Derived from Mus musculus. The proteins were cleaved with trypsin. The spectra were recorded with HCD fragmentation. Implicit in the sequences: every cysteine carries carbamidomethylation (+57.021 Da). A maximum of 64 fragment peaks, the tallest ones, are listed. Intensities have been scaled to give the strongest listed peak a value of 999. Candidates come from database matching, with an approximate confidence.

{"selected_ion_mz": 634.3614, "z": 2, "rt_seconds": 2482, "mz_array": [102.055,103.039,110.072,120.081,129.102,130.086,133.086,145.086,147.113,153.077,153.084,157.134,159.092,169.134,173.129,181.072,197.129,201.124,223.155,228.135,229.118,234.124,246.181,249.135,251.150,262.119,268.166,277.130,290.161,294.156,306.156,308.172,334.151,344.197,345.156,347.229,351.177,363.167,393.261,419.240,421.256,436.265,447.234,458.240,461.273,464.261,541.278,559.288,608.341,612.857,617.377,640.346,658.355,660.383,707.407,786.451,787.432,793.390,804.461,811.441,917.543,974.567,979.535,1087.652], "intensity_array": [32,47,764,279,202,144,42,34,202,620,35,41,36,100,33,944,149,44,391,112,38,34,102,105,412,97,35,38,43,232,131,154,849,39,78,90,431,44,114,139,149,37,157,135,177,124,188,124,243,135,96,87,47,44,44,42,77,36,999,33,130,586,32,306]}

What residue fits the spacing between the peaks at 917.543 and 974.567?
Gap 57.024: glycine (G), residue mass 57.021.

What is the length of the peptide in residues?
11 residues in total.

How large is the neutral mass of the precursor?
In daltons, 1266.708, from (m/z − 1.00728) × 2.

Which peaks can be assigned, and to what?
147.11 y1, 246.18 y2, 347.23 y3, 461.27 y4, 608.34 y5, 707.41 y6, 804.46 y7, 917.54 y8, 974.57 y9, 1087.65 y10, 181.07 b1, 294.16 b2, 351.18 b3, 464.26 b4, 660.38 b6, 129.10 y1-H2O, 130.09 y1-NH3, 786.45 y7-H2O, 787.43 y7-NH3, 153.08 a1, 436.27 a4, 169.13 int PV-CO, 173.13 int TV-CO, 197.13 int PV, 201.12 int TV, 234.12 int FN-CO, 262.12 int FN, 268.17 int GLP, 344.20 int PVF, 345.16 int FNT-H2O, 363.17 int FNT, 458.24 int PVFN, 559.29 int PVFNT, 658.36 int PVFNTV, 110.07 immonium H, 120.08 immonium F

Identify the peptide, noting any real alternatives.
(carb)-HLGLPVFNTVK
Probability correct: 90%

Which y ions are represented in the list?
y1, y2, y3, y4, y5, y6, y7, y8, y9 and y10.

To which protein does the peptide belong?
Succinate--CoA ligase [ADP/GDP-forming] subunit alpha, mitochondrial (Suclg1, Q9WUM5), residues 95 to 105.